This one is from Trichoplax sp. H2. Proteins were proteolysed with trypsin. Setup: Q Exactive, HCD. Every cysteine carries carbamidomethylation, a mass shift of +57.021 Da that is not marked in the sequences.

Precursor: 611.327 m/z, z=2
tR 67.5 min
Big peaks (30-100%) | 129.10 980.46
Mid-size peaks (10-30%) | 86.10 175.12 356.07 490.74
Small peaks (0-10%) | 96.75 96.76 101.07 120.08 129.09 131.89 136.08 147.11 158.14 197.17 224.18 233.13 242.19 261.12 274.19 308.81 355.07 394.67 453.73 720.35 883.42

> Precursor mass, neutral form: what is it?
1220.639 Da; that is (m/z − 1.00728) times 2.

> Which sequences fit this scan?
1. KIPYETSEVR 99%

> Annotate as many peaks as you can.
980.46 (y8); 490.74 (y8++); 175.12 (y1); 86.10 (Imm-L/I); 274.19 (y2); 136.08 (Imm-Y); 883.42 (y7); 720.35 (y6); 233.13 (internal PY-CO); 261.12 (internal PY); 224.18 (b2-H2O); 242.19 (b2)